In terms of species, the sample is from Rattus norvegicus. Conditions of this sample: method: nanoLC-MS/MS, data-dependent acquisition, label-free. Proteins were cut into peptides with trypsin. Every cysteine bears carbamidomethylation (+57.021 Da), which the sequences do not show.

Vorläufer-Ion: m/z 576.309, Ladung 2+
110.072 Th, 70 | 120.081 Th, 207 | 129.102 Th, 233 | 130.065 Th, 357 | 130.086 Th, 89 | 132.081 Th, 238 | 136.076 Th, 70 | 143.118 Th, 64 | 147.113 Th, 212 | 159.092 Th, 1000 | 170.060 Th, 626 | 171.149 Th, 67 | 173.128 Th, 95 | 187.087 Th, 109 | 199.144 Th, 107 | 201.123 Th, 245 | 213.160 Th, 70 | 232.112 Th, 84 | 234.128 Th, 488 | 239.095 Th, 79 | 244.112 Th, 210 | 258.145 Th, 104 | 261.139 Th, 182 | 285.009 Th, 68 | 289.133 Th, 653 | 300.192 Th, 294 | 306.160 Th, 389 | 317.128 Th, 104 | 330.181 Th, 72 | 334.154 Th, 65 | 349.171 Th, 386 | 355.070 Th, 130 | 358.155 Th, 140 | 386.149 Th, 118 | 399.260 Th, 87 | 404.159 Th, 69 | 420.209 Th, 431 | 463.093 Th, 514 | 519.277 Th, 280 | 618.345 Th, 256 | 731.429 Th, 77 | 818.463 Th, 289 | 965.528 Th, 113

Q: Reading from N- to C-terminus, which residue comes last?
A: That is lysine (K).

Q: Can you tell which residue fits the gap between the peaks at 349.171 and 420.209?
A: Observed difference: 71.038. Matching residue: alanine (A). Residue mass: 71.037.

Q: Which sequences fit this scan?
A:
1) WFSIVVASDK	high

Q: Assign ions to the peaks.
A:
- Imm-F, 120.08
- y1-H2O, 129.10
- y1-NH3, 130.09
- y1, 147.11
- Imm-W, 159.09
- internal VAS, 258.15
- internal SIV, 300.19
- a2, 306.16
- b2, 334.15
- y3, 349.17
- internal SIVV, 399.26
- y4, 420.21
- y5, 519.28
- y6, 618.35
- y7, 731.43
- y8, 818.46
- y9, 965.53